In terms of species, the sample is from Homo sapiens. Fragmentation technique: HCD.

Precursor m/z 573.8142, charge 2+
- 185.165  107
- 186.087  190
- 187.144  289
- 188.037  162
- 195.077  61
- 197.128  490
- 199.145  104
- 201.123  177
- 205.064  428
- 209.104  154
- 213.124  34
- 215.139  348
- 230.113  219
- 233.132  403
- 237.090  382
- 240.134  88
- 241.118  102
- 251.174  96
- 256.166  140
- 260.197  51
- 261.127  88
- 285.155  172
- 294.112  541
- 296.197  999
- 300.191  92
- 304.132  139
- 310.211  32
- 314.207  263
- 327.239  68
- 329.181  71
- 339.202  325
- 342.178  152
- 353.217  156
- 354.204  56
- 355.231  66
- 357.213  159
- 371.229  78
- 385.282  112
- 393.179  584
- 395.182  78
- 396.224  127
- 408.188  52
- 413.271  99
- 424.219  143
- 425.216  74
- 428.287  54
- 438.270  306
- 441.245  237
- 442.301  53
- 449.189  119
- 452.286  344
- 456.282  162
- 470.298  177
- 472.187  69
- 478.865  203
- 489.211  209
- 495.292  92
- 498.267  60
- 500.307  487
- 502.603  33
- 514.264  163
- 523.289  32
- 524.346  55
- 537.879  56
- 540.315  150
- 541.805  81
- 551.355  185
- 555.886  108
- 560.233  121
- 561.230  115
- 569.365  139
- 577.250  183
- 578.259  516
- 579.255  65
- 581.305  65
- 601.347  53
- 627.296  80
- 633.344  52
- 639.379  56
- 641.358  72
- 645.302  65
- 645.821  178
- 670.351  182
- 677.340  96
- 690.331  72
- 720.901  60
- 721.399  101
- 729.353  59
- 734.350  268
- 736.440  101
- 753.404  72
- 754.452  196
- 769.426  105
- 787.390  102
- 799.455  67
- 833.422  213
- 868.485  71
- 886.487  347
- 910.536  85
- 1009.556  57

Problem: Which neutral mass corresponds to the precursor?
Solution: Subtract 1.00728 from the m/z and multiply the result by 2: 1145.614 Da.

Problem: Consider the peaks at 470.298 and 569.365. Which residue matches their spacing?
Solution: Spacing 99.067 -> valine (V), residue mass 99.068.

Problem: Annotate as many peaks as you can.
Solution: 237.090 = y2 +M(+15.99)A | 294.112 = y3 +G | 393.179 = y4 +V | 578.259 = y6 +GQ | 734.350 = y8 +GV | 833.422 = y9 +V | 215.139 = b2 +IT | 314.207 = b3 +V | 413.271 = b4 +V | 470.298 = b5 +G | 569.365 = b6 +V | 754.452 = b8 +GQ | 910.536 = b10 +VG | 230.113 = y3-CH4SO | 329.181 = y4-CH4SO | 514.264 = y6-CH4SO | 561.230 = y6-NH3 | 670.351 = y8-CH4SO | 769.426 = y9-CH4SO | 868.485 = y10-CH4SO | 197.128 = b2-H2O | 296.197 = b3-H2O | 452.286 = b5-H2O | 551.355 = b6-H2O | 736.440 = b8-H2O | 187.144 = a2 | 385.282 = a4 | 442.301 = a5 | 256.166 = int(VVG) | 285.155 = int(VGQ) | 300.191 = int(TVV) | 304.132 = int(VGM(+15.99)) | 342.178 = int(GVGQ) | 355.231 = int(VVGV) | 357.213 = int(TVVG)

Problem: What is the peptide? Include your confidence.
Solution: ITVVGVGQVGM(+15.99)A - 99%

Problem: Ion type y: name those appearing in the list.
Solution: y2, y3, y4, y6, y8 and y9.

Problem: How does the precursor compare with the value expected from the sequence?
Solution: Calculated m/z 573.8130 implies an error of +2.1 ppm.

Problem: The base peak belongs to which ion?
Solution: m/z 296.197, ion b3-H2O, the first 3 residues (ITV), charge 1+ after loss of water.

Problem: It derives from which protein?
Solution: L-lactate dehydrogenase B chain (LDHB, P07195), residues 24 to 35.